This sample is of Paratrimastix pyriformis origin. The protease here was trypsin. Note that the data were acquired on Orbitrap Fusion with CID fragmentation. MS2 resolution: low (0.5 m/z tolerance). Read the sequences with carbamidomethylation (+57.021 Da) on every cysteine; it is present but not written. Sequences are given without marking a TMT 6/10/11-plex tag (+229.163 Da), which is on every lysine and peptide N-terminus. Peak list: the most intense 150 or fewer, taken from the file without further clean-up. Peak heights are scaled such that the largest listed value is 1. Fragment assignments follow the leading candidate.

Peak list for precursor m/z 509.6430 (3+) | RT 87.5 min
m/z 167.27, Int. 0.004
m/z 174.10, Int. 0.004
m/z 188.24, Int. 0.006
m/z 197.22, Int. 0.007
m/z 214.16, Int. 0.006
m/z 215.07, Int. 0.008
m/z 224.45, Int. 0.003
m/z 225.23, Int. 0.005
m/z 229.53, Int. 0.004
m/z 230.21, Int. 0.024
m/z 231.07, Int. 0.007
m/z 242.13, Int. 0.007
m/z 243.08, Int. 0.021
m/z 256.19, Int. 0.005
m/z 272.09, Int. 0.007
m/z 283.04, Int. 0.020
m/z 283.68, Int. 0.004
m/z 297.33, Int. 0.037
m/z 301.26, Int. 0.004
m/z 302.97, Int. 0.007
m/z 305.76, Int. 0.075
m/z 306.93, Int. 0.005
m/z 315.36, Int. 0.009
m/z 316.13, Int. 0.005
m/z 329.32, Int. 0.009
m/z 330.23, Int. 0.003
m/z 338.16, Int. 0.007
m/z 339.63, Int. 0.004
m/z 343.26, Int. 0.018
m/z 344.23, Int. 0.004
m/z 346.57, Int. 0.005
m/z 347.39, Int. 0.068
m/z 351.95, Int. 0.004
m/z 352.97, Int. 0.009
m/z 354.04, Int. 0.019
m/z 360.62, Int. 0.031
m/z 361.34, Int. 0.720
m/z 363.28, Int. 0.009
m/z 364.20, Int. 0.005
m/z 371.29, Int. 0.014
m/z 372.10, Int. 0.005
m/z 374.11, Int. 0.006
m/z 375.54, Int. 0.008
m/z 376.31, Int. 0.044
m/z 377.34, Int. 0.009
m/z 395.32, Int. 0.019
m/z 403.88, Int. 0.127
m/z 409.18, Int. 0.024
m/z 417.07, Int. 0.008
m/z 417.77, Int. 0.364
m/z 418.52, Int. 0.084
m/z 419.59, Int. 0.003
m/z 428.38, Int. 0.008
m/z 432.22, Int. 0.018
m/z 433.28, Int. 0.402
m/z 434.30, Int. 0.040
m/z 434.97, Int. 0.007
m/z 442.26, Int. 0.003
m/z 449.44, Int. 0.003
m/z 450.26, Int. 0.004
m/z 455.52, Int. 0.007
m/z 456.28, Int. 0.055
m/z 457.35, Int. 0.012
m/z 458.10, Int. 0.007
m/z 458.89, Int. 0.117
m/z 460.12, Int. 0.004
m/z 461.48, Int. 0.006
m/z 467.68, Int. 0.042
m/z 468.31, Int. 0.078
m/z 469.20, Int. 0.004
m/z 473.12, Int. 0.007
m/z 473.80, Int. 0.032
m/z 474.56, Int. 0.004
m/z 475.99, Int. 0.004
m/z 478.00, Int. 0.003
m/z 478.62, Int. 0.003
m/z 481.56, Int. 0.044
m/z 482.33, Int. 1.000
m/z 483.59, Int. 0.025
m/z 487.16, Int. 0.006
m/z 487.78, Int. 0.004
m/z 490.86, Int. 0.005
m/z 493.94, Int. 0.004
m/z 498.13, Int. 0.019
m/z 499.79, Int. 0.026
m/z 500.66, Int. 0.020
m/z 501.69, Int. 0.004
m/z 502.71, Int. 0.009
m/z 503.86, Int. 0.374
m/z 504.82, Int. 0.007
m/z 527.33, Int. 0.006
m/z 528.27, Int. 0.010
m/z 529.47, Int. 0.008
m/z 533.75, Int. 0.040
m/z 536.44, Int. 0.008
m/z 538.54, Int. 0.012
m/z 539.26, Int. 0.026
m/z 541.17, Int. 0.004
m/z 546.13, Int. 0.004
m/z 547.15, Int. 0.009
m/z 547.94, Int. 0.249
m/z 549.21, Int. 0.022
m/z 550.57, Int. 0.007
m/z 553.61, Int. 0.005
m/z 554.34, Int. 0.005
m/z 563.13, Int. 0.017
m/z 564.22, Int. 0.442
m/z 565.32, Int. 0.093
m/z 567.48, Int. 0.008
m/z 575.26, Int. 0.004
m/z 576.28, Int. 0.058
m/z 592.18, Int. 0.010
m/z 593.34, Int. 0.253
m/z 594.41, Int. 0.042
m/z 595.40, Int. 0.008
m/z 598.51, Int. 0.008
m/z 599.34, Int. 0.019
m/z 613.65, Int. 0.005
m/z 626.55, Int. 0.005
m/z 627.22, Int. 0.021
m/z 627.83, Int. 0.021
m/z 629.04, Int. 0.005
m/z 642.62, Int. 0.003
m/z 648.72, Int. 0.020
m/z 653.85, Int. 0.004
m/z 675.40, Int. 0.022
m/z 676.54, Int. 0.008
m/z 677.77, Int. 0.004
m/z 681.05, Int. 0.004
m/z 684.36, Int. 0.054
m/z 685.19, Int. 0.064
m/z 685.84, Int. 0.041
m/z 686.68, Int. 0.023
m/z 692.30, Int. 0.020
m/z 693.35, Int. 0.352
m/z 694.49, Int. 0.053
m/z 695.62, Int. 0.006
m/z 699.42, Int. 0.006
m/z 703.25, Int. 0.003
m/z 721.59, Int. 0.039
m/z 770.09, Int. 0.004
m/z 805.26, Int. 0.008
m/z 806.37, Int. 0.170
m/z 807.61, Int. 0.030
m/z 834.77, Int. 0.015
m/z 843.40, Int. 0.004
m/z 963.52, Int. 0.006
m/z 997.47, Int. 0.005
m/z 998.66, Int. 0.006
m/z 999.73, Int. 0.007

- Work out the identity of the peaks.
  482.33  b6^2+
361.34  b4^2+
564.22  y3
433.28  y2
503.86  precursor-H2O^3+
417.77  b5^2+
693.35  y4
593.34  b3
547.94  b7^2+
806.37  y5
403.88  y5^2+
458.89  y6-H2O^2+
347.39  y4^2+
456.28  b2
694.49  y4 iso1
376.31  y1
467.68  y6^2+
594.41  b3 iso1
434.30  y2 iso1
297.33  b3^2+
457.35  b2 iso1
377.34  y1 iso1

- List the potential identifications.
  LLHQLEMGK
Match confidence: secure, 99%